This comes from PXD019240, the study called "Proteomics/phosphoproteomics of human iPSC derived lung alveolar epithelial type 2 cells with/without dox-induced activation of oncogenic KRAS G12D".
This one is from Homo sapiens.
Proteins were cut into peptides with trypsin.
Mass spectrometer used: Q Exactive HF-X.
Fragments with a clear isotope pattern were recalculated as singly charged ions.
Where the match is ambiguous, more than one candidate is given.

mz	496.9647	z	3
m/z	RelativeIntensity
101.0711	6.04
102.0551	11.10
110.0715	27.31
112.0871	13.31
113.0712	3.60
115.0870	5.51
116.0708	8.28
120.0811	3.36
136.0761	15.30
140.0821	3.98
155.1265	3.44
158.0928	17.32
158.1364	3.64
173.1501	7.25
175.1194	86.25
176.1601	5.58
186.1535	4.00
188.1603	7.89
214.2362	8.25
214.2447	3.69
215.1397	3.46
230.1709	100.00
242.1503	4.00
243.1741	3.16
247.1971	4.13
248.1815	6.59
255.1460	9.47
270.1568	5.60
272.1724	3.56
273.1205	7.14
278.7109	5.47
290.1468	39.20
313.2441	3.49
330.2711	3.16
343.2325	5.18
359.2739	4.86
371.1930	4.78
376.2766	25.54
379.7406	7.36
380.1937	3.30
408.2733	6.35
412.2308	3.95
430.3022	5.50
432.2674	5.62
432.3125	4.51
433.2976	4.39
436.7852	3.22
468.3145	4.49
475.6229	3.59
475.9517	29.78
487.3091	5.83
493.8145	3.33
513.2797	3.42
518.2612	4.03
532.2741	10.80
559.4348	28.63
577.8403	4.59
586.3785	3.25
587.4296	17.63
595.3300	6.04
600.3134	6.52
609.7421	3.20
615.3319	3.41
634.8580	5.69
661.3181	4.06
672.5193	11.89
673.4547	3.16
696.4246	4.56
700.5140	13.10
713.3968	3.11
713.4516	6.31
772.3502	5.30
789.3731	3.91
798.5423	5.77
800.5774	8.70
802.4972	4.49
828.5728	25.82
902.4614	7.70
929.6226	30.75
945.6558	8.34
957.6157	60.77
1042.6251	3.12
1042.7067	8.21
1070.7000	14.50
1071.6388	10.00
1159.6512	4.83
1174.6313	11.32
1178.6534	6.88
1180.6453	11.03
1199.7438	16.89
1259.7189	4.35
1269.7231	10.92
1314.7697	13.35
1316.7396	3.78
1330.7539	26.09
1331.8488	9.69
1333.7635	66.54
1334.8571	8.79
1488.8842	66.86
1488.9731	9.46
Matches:
1) [TMT6plex]-K[TMT6plex]LQEIEDR 0.99
Molecular formula: C59[13C]8H115N15[15N]2O20
Monoisotopic mass: 1487.8713 Da
Error: +0.6 ppm
Intensity explained: 53%
Backbone bonds with an ion: 7 of 7
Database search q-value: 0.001
Source protein: Coiled-coil domain-containing protein 117 (CCDC117, Q8IWD4)
Location: 148-155
Observed mass: 1487.872 Da
Order not fixed by the main ion series: none
Marked peaks:
101.0711 → imm. Q
102.0551 → imm. E
112.0871 → imm. R-NH3
158.0928 → y(1)-NH3
175.1194 → y(1)
230.1709 → cleaved tag
273.1205 → y(2)-NH3
290.1468 → y(2)
371.1930 → internal LQE
532.2741 → y(4)
559.4348 → a(1)
587.4296 → b(1)
661.3181 → y(5)
672.5193 → a(2)
700.5140 → b(2)
772.3502 → y(6)-NH3
789.3731 → y(6)
800.5774 → a(3)
828.5728 → b(3)
902.4614 → y(7)
929.6226 → a(4)
957.6157 → b(4)
1042.7067 → a(5)
1070.7000 → b(5)
1199.7438 → b(6)
1314.7697 → b(7)
1488.8842 → precursor